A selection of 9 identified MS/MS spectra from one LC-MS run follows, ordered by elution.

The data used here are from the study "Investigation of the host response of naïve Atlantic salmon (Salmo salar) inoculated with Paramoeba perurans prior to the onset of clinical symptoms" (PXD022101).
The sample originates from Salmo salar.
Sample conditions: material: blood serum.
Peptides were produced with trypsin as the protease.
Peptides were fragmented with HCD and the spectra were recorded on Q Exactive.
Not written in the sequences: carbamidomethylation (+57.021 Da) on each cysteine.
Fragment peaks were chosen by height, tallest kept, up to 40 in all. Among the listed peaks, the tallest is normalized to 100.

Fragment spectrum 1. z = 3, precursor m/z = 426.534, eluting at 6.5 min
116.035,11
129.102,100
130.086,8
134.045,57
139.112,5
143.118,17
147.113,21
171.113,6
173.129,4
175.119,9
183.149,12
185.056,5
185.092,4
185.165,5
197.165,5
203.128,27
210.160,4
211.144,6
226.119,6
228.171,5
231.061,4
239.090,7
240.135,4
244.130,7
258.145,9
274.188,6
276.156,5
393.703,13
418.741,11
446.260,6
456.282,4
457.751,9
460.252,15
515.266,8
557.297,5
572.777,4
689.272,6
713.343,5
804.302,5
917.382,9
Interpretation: KVIDKTGGDDDD
Certainty: fairly high
Modified residues: none
Formula: C51H84N14O24
Calculated mass: 1276.5783 Da
Bonds covered: 5 of 11
Fragment assignments:
* 134.045 = y1+
* 116.035 = y1-H2O+
* 457.751 = b9++
* 515.266 = b10++
* 211.144 = b2-NH3+
* 228.171 = b2+
* 804.302 = y8-H2O+
* 456.282 = b4+
* 210.160 = b2-H2O+
* 572.777 = b11++
* 231.061 = y2-H2O+

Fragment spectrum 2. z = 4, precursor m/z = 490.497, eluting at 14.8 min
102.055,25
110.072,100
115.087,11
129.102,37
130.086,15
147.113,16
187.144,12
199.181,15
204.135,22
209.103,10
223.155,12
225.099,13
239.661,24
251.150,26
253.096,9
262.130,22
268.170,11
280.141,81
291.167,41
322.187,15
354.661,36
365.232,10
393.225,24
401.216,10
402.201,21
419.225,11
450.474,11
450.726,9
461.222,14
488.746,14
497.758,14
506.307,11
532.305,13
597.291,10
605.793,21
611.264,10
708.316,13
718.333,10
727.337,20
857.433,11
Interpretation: AAHLLGGETDHSHTLQSGK
Certainty: high
Modified residues: none
Formula: C82H131N27O29
Calculated mass: 1957.9606 Da
Bonds covered: 10 of 18
Fragment assignments:
* 110.072 = immonium H
* 280.141 = b3+
* 291.167 = y3+
* 129.102 = y1-H2O+
* 251.150 = int HL
* 102.055 = immonium E
* 393.225 = b4+
* 204.135 = y2+
* 262.130 = b3-H2O+
* 402.201 = y4-NH3+
* 605.793 = y11++
* 727.337 = y14++
* 147.113 = y1+
* 130.086 = y1-NH3+
* 322.187 = int AHL
* 488.746 = y9-H2O++
* 497.758 = y9++
* 225.099 = int HS
* 532.305 = y5+
* 223.155 = int HL-CO
* 506.307 = b5+
* 115.087 = a2+
* 419.225 = y4+
* 718.333 = y14-H2O++
* 401.216 = y4-H2O+
* 209.103 = int AH
* 365.232 = a4+
* 253.096 = int DH

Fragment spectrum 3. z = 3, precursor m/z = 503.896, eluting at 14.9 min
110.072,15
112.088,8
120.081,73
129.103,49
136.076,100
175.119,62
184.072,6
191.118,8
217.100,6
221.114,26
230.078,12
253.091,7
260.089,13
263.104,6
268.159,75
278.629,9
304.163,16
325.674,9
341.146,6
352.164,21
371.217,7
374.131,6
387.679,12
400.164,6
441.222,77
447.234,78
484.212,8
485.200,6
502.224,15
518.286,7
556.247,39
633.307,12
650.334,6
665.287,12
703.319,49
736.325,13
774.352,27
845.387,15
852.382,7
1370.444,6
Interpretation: KNDGSYAAFDHER
Certainty: high
Modified residues: none
Formula: C64H92N20O23
Calculated mass: 1508.6644 Da
Bonds covered: 8 of 12
Fragment assignments:
* 136.076 = immonium Y
* 441.222 = y3+
* 120.081 = immonium F
* 175.119 = y1+
* 703.319 = y5+
* 556.247 = y4+
* 774.352 = y6+
* 221.114 = y3++
* 352.164 = y5++
* 304.163 = y2+
* 110.072 = immonium H
* 502.224 = b5+
* 845.387 = y7+
* 260.089 = int DGS
* 736.325 = b7+
* 387.679 = y6++
* 230.078 = int ND
* 665.287 = b6+
* 278.629 = y4++
* 112.088 = immonium R-NH3
* 484.212 = b5-H2O+
* 253.091 = int DH
* 263.104 = int FD
* 341.146 = b3-NH3+
* 400.164 = int FDH
* 374.131 = int NDGS
* 485.200 = b5-NH3+

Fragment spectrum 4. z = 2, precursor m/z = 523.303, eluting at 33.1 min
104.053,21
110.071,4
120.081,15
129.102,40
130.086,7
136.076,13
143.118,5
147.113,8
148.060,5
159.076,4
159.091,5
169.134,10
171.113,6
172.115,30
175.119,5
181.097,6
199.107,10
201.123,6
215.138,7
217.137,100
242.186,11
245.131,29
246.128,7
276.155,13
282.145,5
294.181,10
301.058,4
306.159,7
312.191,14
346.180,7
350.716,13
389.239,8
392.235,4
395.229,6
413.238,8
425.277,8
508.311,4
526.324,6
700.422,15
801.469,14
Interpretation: MITPTILKE
Certainty: high
Modified residues: none
Formula: C47H84N10O14S
Calculated mass: 1044.5889 Da
Bonds covered: 5 of 8
Fragment assignments:
* 217.137 = a2+
* 245.131 = b2+
* 104.053 = immonium M
* 700.422 = y6+
* 801.469 = y7+
* 312.191 = int ITP
* 350.716 = y6++
* 276.155 = y2+
* 242.186 = int LK
* 294.181 = int ITP-H2O
* 199.107 = int TP
* 425.277 = int PTIL
* 413.238 = int ITPT
* 389.239 = y3+
* 215.138 = int IT
* 346.180 = b3+
* 171.113 = int TP-CO
* 181.097 = int TP-H2O
* 148.060 = y1+
* 392.235 = y7-H2O++

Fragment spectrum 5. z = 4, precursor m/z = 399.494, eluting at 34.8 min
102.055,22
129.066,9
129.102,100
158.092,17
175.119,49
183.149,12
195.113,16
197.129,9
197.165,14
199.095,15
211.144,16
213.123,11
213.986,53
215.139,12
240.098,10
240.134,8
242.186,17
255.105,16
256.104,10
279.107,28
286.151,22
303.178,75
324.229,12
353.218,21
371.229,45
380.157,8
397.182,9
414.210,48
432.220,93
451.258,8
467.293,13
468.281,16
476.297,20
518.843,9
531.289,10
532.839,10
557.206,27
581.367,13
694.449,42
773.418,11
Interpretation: KLEPLIKEIVEQR
Certainty: high
Modified residues: none
Formula: C72H127N19O21
Calculated mass: 1593.9454 Da
Bonds covered: 11 of 12
Fragment assignments:
* 432.220 = y3+
* 303.178 = y2+
* 175.119 = y1+
* 414.210 = y3-H2O+
* 371.229 = b3+
* 694.449 = b6+
* 102.055 = immonium E
* 286.151 = y2-NH3+
* 353.218 = b3-H2O+
* 476.297 = b8++
* 242.186 = b2+
* 158.092 = y1-NH3+
* 468.281 = b4+
* 211.144 = int PL
* 581.367 = b5+
* 467.293 = b8-H2O++
* 324.229 = int PLI
* 183.149 = int PL-CO
* 773.418 = y6+
* 532.839 = b9++
* 531.289 = y4+
* 451.258 = y7++

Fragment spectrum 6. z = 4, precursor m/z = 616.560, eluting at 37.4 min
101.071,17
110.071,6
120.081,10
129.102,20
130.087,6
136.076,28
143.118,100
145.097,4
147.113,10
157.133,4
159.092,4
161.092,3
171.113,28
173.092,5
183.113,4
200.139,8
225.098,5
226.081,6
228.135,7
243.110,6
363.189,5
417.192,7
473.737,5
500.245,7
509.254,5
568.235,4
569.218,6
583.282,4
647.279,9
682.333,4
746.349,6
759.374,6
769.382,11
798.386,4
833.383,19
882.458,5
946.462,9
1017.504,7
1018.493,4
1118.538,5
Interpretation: AVQNLDDIKNAYTALSVM[Oxidation]HSEK
Certainty: fairly high
Modified residues: oxidation on M18
Formula: C105H171N29O37S
Calculated mass: 2462.2111 Da
Bonds covered: 10 of 21
Fragment assignments:
* 143.118 = a2+
* 136.076 = immonium Y
* 171.113 = b2+
* 129.102 = y1-H2O+
* 833.383 = y7+
* 101.071 = immonium Q
* 769.382 = y7-CH4SO+
* 147.113 = y1+
* 647.279 = y5+
* 946.462 = y8+
* 200.139 = int VQ-CO
* 417.192 = y7++
* 1017.504 = y9+
* 500.245 = y4+
* 228.135 = int VQ
* 243.110 = int QN
* 130.087 = y1-NH3+
* 746.349 = y6+
* 110.071 = immonium H
* 759.374 = b14++
* 225.098 = int HS
* 509.254 = y9++
* 363.189 = y3+
* 473.737 = y8++
* 1118.538 = y10+
* 173.092 = y3-H2O++
* 583.282 = y5-CH4SO+

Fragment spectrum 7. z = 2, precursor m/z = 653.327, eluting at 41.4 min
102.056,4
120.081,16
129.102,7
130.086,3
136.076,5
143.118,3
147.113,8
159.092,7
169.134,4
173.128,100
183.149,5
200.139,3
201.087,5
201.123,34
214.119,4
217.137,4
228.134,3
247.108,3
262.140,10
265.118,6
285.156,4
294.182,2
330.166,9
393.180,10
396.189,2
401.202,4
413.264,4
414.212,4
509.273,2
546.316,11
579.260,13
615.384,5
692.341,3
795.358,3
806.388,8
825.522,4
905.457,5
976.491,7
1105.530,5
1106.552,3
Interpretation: SLEAVNIWMDK
Certainty: high
Modified residues: none
Formula: C58H92N14O18S
Calculated mass: 1304.6435 Da
Bonds covered: 9 of 10
Fragment assignments:
* 173.128 = a2+
* 201.123 = b2+
* 579.260 = y4+
* 393.180 = y3+
* 262.140 = y2+
* 330.166 = b3+
* 147.113 = y1+
* 806.388 = y6+
* 159.092 = immonium W
* 976.491 = y8+
* 129.102 = y1-H2O+
* 1105.530 = y9+
* 201.087 = int EA
* 905.457 = y7+
* 285.156 = int AVN
* 214.119 = int VN
* 401.202 = b4+
* 102.056 = immonium E
* 414.212 = int NIW
* 692.341 = y5+
* 130.086 = y1-NH3+
* 200.139 = int NI-CO
* 228.134 = int NI

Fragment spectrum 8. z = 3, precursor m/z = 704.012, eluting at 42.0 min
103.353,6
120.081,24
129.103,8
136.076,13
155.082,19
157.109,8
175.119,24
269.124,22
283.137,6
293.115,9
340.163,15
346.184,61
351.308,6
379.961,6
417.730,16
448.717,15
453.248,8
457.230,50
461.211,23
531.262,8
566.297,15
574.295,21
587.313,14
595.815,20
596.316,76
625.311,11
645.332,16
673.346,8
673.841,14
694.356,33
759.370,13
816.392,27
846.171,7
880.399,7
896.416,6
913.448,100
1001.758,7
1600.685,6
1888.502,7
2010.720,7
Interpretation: ATQSSLYEFGIPGNAIDGNR
Certainty: fairly high
Modified residues: none
Formula: C91H140N26O32
Calculated mass: 2109.0127 Da
Bonds covered: 9 of 19
Fragment assignments:
* 913.448 = y9+
* 346.184 = y3+
* 457.230 = y9++
* 816.392 = y8+
* 175.119 = y1+
* 120.081 = immonium F
* 461.211 = y4+
* 269.124 = int PGN
* 574.295 = y5+
* 155.082 = b2-H2O+
* 645.332 = y6+
* 448.717 = y9-NH3++
* 340.163 = int PGNA
* 136.076 = immonium Y
* 759.370 = y7+
* 293.115 = int YE
* 453.248 = int PGNAI
* 157.109 = y1-H2O+
* 880.399 = b8+
* 283.137 = b3-H2O+
* 896.416 = y9-NH3+

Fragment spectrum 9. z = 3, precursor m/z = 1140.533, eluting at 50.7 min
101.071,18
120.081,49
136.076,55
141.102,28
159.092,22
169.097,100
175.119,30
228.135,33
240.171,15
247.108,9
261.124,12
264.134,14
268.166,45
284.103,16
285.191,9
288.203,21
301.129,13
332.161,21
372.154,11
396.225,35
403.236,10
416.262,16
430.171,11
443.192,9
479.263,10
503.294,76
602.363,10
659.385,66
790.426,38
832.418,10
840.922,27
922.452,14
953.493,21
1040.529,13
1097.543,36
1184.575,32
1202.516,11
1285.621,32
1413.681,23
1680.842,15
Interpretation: WNEQGGNSLTDFVQYPAVQTSGSYMGVSQLR
Certainty: high
Modified residues: none
Formula: C149H223N41O50S
Calculated mass: 3418.5888 Da
Bonds covered: 18 of 30
Fragment assignments:
* 169.097 = int PA
* 503.294 = y4+
* 659.385 = y6+
* 136.076 = immonium Y
* 120.081 = immonium F
* 268.166 = int PAV
* 790.426 = y7+
* 1097.543 = y10+
* 396.225 = int PAVQ
* 228.135 = int VQ
* 1184.575 = y11+
* 1285.621 = y12+
* 175.119 = y1+
* 141.102 = int PA-CO
* 840.922 = y16++
* 1413.681 = y13+
* 159.092 = immonium W
* 332.161 = int YPA
* 288.203 = y2+
* 953.493 = y8+
* 101.071 = immonium Q
* 416.262 = y3+
* 284.103 = b2-NH3+
* 1680.842 = y16+
* 922.452 = y17++
* 301.129 = b2+
* 1040.529 = y9+
* 261.124 = int YP
* 430.171 = b3+
* 1202.516 = b11+
* 372.154 = int NEQ
* 602.363 = y5+
* 832.418 = y16-NH3++